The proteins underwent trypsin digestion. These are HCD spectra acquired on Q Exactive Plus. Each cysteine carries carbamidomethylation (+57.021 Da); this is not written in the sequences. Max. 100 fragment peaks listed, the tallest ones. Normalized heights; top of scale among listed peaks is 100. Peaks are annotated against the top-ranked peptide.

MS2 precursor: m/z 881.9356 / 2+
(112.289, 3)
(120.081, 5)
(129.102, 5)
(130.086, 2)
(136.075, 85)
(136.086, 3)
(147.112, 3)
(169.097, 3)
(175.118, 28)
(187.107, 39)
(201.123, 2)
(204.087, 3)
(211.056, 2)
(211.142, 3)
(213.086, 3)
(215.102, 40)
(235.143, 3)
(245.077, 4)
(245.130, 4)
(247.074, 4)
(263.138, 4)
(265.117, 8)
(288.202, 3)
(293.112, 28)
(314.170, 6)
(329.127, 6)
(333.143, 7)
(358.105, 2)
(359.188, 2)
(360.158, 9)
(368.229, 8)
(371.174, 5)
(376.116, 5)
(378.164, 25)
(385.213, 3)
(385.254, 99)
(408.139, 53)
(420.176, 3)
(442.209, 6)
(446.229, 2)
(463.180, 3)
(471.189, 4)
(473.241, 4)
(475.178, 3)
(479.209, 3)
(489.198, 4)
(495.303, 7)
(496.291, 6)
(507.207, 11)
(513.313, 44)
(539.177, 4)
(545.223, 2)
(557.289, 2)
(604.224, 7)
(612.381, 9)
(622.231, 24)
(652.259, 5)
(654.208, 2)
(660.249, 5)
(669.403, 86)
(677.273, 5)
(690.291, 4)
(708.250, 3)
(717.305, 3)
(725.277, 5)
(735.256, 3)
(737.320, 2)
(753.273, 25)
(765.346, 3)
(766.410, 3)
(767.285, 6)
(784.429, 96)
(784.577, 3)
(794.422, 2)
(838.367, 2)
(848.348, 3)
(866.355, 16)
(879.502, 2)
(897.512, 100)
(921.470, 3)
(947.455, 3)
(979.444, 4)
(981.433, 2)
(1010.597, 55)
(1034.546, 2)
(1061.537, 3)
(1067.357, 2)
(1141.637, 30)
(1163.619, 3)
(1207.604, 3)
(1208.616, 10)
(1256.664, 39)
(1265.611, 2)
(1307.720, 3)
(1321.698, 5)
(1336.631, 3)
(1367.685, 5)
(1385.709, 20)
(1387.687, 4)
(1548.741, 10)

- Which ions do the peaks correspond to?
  {"y1 +R": 175.118, "y2 +L": 288.202, "y3 +P": 385.254, "y4 +Q": 513.313, "y5 +V": 612.381, "y6 +G": 669.403, "y7 +D": 784.429, "y8 +L": 897.512, "y9 +L": 1010.597, "y10 +M": 1141.637, "y11 +D": 1256.664, "y12 +E": 1385.709, "b2 +DV": 215.102, "b3 +Y": 378.164, "b4 +E": 507.207, "b5 +D": 622.231, "b6 +M": 753.273, "b7 +L": 866.355, "b8 +L": 979.444, "y3-NH3": 368.229, "y4-H2O": 495.303, "y4-NH3": 496.291, "y8-H2O": 879.502, "y12-H2O": 1367.685, "b3-H2O": 360.158, "b4-H2O": 489.198, "b5-H2O": 604.224, "b7-H2O": 848.348, "a2": 187.107, "a4": 479.209, "a6": 725.277, "a7": 838.367, "int. PL": 211.142, "int. VY-CO": 235.143, "int. ED": 245.077, "int. ML": 245.130, "int. DM": 247.074, "int. VY": 263.138, "int. YE-CO": 265.117, "int. YE": 293.112, "int. EDM-H2O": 358.105, "int. EDM": 376.116, "int. YED": 408.139, "int. DMLL": 473.241, "int. YEDM": 539.177, "imm(Y)": 136.075}

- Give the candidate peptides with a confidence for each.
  {"DVYEDMLLDGVQPLR": "near certain"}

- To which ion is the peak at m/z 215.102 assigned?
  You are looking at b2 at m/z 215.102, which corresponds to the first 2 residues (DV), charge 1+.